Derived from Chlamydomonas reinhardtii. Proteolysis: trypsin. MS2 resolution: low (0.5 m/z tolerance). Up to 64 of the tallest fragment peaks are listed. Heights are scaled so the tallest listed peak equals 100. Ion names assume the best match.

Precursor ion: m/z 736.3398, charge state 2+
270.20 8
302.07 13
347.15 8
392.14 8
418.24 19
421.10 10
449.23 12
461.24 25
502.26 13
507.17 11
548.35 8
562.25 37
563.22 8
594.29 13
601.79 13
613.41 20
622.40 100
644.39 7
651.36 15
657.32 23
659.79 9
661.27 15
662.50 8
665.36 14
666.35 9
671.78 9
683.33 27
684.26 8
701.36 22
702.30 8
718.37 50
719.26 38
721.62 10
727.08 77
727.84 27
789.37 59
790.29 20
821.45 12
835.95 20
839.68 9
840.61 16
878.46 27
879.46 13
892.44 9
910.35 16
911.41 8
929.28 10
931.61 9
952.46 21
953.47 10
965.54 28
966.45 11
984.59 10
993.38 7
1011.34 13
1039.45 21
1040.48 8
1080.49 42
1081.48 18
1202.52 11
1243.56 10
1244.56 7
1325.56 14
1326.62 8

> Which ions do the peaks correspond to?
622.40 y11++
727.08 precursor-H2O++
1080.49 y10
562.25 y5
965.54 y9
878.46 y8
461.24 y4
1081.48 y10 M+1
910.35 b8
651.36 b6
661.27 y6
1325.56 b12
594.29 b5
1011.34 b9
879.46 y8 M+1
821.45 y7
507.17 b4
966.45 y9 M+1
1243.56 y11
892.44 b8-H2O
563.22 y5 M+1
1326.62 b12 M+1
392.14 b3
911.41 b8 M+1
644.39 y6-NH3
993.38 b9-H2O
1244.56 y11 M+1

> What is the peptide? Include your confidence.
DLYDSGC[+57.0215]VTSNIK
Certainty: secure